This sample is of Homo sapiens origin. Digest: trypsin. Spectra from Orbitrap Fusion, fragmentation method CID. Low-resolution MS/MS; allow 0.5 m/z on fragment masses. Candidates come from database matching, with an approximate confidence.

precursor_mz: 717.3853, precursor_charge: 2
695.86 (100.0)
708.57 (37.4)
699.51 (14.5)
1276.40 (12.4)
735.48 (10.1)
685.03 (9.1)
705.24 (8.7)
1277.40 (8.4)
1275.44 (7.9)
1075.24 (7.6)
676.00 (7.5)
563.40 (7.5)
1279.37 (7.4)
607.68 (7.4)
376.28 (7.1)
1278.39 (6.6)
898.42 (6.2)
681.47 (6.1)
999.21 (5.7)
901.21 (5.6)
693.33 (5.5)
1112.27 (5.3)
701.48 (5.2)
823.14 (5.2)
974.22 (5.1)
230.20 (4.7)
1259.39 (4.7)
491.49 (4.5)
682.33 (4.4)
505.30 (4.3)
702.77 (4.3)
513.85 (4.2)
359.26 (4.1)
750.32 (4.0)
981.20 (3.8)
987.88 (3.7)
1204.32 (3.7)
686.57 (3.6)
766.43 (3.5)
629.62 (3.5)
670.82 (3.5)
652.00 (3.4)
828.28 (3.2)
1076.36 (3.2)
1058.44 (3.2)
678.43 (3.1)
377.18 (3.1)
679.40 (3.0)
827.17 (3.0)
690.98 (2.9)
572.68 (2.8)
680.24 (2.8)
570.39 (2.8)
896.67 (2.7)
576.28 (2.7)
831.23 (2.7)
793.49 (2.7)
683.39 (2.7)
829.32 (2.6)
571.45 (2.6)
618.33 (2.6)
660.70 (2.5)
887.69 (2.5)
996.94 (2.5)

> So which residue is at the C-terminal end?
That is arginine (R).

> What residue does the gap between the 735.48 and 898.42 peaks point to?
The difference is 162.94, which corresponds to tyrosine (Y), residue mass 163.06.

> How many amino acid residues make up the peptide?
It contains 9 residues.

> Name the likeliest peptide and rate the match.
[TMT6plex]-ETFQYTLFR
Confidence: confident
Also possible: nothing close

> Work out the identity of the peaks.
b1: 359.26
y5: 699.51
precursor-H2O 2+: 708.57
b4: 735.48
y6: 827.17
b5: 898.42
y7: 974.22
b6: 999.21
y8-NH3: 1058.44
b8: 1259.39

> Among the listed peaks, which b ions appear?
b1, b4, b5, b6 and b8.

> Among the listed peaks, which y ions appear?
y5, y6 and y7.